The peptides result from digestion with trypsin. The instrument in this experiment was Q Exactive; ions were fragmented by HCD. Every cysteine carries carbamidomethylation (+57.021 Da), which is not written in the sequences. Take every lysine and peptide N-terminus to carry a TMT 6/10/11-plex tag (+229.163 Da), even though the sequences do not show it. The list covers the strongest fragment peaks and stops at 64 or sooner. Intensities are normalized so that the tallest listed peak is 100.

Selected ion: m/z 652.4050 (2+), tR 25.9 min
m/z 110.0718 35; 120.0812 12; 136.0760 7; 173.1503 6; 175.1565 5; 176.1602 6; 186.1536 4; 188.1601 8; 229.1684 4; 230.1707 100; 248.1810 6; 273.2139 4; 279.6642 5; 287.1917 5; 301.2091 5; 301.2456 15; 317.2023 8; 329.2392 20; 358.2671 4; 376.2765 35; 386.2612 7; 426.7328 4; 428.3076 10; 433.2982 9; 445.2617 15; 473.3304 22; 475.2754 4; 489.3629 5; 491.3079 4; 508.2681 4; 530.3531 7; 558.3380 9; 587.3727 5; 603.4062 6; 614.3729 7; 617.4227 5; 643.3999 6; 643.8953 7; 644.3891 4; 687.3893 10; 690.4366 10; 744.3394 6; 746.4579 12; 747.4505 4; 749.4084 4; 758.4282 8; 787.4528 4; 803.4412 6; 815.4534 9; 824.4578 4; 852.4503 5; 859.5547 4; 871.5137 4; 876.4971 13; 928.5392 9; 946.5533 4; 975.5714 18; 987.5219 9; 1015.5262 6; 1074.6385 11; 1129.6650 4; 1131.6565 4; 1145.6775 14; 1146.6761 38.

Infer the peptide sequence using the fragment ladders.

Neutral precursor mass: 1302.795 Da, from m/z 652.4050 at charge 2+.

y-ion series, C-terminus onward, starting at 19.018 (water plus a proton):
y1 376.2765: +357.2587 = K(+229.16)
y2 489.3629: +113.0864 = L/I
y 690.4366: +201.0737 = maybe N + S; order not shown
y 747.4505: +57.0139 = G
y 876.4971: +129.0466 = E
y 975.5714: +99.0743 = V
How far from the last y ion to MH+? 328.23 = V with the terminal +229.16

b ladder as read from the N-terminus, with a proton (1.007) as the base:
b1 329.2392: +328.2319 = V with the terminal +229.16
b2 428.3076: +99.0684 = V
b 614.3729: +186.0653 = maybe W, or A + D, or E + G; order not shown
b 758.4282: +144.0553 = maybe G + S; order not shown
b 815.4534: +57.0252 = G
b 928.5392: +113.0858 = L/I
Last b ion to whole peptide (MH+, less water): 357.25 = K(+229.16)

These steps get as far as VVEG(144.0553 Da)GLK, leaving the gaps open. Read L as L or I.

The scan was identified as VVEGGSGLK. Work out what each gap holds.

144.0553 Da is GS, whose residues add up to 144.053.
The whole peptide comes to 1302.791 Da, against 1302.795 measured.

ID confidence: probable, 95%
Fragment ions: 376.2765 (y1) | 489.3629 (y2) | 690.4366 (y5) | 747.4505 (y6) | 876.4971 (y7) | 975.5714 (y8) | 329.2392 (b1) | 428.3076 (b2) | 614.3729 (b4) | 758.4282 (b6) | 815.4534 (b7) | 928.5392 (b8) | 358.2671 (y1-H2O) | 301.2456 (a1) | 787.4528 (a7) | 643.3999 (p-H2O++) | 643.8953 (p-NH3++) | 230.1707 (tag ion)